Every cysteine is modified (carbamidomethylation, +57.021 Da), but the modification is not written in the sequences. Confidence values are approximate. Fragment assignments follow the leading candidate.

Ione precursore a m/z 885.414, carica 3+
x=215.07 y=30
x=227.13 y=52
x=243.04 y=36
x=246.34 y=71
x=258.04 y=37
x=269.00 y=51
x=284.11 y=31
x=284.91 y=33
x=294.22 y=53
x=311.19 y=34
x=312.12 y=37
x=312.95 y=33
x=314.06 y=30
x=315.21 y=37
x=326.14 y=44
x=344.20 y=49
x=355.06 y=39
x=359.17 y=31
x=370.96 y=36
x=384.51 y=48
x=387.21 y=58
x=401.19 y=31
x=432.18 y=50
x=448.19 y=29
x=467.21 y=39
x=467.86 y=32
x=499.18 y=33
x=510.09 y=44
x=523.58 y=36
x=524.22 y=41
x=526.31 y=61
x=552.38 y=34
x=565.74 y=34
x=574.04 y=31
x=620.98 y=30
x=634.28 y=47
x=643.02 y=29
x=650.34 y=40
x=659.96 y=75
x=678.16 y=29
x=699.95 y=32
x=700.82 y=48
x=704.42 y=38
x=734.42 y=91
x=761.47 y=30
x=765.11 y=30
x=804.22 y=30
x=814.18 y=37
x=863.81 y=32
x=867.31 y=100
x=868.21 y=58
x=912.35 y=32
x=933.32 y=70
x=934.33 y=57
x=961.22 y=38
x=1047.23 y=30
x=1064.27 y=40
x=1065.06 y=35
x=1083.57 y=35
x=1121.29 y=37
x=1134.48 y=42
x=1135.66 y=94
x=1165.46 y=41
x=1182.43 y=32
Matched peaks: 524.22: y4+; 734.42: y6+; 1134.48: y10+; 387.21: b3+; 933.32: b8+; 467.21: b8++; 1165.46: b10+; 704.42: b12++; 961.22: b17++; 359.17: a3+; 804.22: b7+ or b14++
Assignment: RDDSTTQEMTQNISSPEPITFEK (confidence 99%)
Calculated mass: 2653.2177 Da; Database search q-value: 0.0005; Source protein: Uncharacterized protein YgaN (ygaN, P97028); Residues: 117-139; Taxon: Bacillus subtilis; Order not shown by the fragments: R1-D3, S4-E8, M9-T10, Q11-N12, S14-E17, P18-I19, T20-K23

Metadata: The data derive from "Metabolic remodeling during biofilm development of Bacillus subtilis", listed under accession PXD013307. The specimen is from Bacillus subtilis subsp. subtilis NCIB 3610 = ATCC 6051 = DSM 10. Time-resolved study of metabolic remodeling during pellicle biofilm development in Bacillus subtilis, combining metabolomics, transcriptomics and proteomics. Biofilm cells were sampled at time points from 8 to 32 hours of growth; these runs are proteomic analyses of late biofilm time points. Sample details: strain: NCIB 3610; material: pellicle biofilm cells; time: 32 h. Cleaved with trypsin. Acquired with HCD fragmentation. MS2 resolution: low (0.5 m/z tolerance).